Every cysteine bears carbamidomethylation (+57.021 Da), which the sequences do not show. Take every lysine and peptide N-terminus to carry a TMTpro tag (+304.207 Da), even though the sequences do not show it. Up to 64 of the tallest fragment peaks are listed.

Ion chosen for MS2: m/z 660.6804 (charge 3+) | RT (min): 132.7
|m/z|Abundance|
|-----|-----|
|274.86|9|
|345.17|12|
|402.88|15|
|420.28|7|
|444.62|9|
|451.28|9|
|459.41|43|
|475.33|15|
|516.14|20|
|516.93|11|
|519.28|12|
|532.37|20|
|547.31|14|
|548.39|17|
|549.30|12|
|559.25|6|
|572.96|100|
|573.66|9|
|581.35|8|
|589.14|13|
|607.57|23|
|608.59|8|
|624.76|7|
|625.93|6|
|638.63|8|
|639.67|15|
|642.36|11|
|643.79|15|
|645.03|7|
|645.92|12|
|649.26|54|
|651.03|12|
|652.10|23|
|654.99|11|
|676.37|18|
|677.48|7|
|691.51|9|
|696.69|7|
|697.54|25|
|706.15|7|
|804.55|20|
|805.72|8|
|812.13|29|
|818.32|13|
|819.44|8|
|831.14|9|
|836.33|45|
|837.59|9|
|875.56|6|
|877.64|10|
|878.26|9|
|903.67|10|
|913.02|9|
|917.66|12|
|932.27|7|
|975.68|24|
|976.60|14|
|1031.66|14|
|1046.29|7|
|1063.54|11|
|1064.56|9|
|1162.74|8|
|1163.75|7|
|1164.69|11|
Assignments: 475.33 y4, 676.37 y6 +SN, 836.33 y7 +C, 1063.54 y9 +NI, 532.37 y9²⁺, 691.51 b4, 804.55 b5 +L, 917.66 b6 +I, 459.41 b6²⁺, 1031.66 b7 +N, 572.96 b8²⁺ +I, 696.69 b10²⁺ +CS, 903.67 b14²⁺, 589.14 y10²⁺ or y5, 654.99 precursor-H2O³⁺, 677.48 y6 M+1, 805.72 b5 M+1
Putative peptide: SLGELINICSNDGQR
Confidence in the match: confident
Monoisotopic mass: 1979.0067 Da | Explained intensity: 38% | Cleavages seen: 9 of 14 | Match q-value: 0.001 | Protein match: ATP-binding cassette sub-family C member 5 (ABCC5, O15440) | Location: 272-286 | Species: Homo sapiens | Neutral mass: 1979.019 Da

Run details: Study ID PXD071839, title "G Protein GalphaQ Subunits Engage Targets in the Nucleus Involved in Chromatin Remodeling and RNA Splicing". The sample was prepared from Homo sapiens. Conditions of this sample: strain: HEK293A; material: cells; extract: streptavidin pulldown of biotinylated proteins; multiplexed conditions: Galphaq(Q209L)-TurboID, Galphaq(wild type)-TurboID, TurboID-CaaX control. Cleavage enzyme: trypsin. Instrument: Orbitrap Fusion; fragmentation: CID. The fragment scans are low resolution (about ±0.5 m/z).